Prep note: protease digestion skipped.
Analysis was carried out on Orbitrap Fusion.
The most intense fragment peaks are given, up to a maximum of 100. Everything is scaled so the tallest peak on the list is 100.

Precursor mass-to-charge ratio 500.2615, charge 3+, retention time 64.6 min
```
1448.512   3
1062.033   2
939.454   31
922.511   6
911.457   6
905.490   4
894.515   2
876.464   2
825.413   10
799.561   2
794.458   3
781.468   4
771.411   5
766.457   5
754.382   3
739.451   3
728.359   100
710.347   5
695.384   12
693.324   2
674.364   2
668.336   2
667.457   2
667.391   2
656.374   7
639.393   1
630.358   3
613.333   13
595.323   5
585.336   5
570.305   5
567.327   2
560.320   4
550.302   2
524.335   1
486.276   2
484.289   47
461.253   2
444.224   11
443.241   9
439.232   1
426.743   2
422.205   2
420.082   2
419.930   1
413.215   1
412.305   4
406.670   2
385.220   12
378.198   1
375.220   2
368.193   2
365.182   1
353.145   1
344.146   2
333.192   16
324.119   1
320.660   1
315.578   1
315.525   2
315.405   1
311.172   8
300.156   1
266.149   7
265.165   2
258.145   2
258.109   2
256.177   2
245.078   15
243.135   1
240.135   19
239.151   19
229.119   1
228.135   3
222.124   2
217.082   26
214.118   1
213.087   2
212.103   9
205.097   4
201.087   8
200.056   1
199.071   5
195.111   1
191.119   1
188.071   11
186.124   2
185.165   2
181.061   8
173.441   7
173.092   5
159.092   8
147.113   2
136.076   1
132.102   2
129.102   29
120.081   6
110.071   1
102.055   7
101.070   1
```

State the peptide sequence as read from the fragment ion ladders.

Since the precursor at m/z 500.2615 has charge 3+, its neutral mass is 1497.763 Da.

Stepping through the y ions from the C-terminus, beginning from water plus a proton (19.018):
y1 205.097: +186.079 = W
y2 333.192: +128.095 = K
y3 461.253: +128.061 = Q
y4 560.320: +99.067 = V
y5 674.364: +114.044 = N
y6 771.411: +97.047 = P
End of the y ladder to MH+: 727.36 = an unassigned stretch

b-ion ladder, read starting at the N-terminus, from a single proton (1.007):
b2 245.078: +244.071 = a gap that may be D + E, or M(+15.99) + P (this step gives no order)
b3 344.146: +99.068 = V
b5 613.333: +269.187 = a gap that may be L/I + R (this step gives no order)
b6 728.359: +115.026 = D
b7 825.413: +97.054 = P
b8 939.454: +114.041 = N

These steps get as far as <244.071>V<269.187>DPNVQKW, leaving the gaps open.

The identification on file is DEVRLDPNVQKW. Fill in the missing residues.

DE accounts for the 244.071 gap (calc. 244.070).
RL accounts for the 269.187 gap (calc. 269.185).
Peptide mass: 1497.758 Da (calculated).

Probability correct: 0.99
Fragment matches:
728.359: b6+
484.289: int. VRLD
939.454: b8+
217.082: a2+
333.192: y2+
245.078: b2+
613.333: b5+
385.220: int. EVR
444.224: y3-NH3+
825.413: b7+
212.103: int. PN
443.241: y3-H2O+
159.092: imm. W
311.172: int. PNV
102.055: imm. E
911.457: a8+
585.336: a5+
595.323: b5-H2O+
771.411: y6+
710.347: b6-H2O+
205.097: y1+
560.320: y4+
228.135: int. VQ
461.253: y3+
256.177: int. VR
674.364: y5+
567.327: int. PNVQK
344.146: b3+
213.087: int. DP
186.124: int. NV-CO
101.070: imm. Q
439.232: int. PNVQ
214.118: int. NV
229.119: int. EV